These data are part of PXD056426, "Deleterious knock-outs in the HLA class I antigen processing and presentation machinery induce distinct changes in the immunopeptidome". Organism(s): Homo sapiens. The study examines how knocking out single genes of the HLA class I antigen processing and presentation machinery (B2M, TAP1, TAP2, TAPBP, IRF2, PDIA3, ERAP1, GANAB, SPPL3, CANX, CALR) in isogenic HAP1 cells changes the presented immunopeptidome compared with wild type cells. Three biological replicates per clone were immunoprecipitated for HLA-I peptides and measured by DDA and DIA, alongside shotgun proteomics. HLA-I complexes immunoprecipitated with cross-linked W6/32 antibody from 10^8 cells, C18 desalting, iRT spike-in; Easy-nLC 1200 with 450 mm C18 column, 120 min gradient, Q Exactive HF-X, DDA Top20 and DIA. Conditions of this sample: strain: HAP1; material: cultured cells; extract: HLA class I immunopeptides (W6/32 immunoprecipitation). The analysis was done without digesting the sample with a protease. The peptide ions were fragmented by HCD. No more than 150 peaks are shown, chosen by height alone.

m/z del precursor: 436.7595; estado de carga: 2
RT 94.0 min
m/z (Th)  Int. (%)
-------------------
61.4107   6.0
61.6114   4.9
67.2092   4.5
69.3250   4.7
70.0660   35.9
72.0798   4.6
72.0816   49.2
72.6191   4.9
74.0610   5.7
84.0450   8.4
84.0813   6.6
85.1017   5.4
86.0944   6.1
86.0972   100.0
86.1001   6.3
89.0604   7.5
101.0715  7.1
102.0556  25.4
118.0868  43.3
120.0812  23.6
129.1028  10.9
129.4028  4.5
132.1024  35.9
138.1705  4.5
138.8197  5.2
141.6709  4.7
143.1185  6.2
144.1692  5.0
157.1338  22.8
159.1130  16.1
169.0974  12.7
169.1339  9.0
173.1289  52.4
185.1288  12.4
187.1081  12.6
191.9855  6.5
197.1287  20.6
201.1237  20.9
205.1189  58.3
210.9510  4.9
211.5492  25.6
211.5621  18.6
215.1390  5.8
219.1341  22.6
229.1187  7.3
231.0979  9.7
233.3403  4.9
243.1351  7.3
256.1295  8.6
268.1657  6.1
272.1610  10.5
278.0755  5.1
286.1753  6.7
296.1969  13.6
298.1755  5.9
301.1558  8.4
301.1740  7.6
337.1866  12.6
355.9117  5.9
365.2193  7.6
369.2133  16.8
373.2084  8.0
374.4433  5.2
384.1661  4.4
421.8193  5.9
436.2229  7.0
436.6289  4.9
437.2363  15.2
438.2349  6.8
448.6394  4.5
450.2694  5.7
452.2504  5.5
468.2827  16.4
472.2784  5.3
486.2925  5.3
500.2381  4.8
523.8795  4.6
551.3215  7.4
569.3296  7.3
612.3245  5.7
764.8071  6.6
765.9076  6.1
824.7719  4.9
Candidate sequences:
  TVPAVTVSV	99%
Modified residues: none
Precursor mass error: +3.4 ppm
Explained intensity: 35%
Bond coverage: 7 of 8
Protein's organism: Homo sapiens
Measured neutral mass: 871.504 Da
Order not shown by the fragments: T1-V2
Peak identities:
  118.0868 y1 +V
  205.1189 y2 +S
  201.1237 b2 +TV
  298.1755 b3 +P
  369.2133 b4 +A
  468.2827 b5 +V
  569.3296 b6 +T
  187.1081 y2-H2O
  286.1753 y3-H2O
  486.2925 y5-H2O
  450.2694 b5-H2O
  551.3215 b6-H2O
  74.0610 a1
  173.1289 a2
  268.1657 int(VPA)
  272.1610 int(AVT)
  70.0660 Imm-P
  72.0816 Imm-V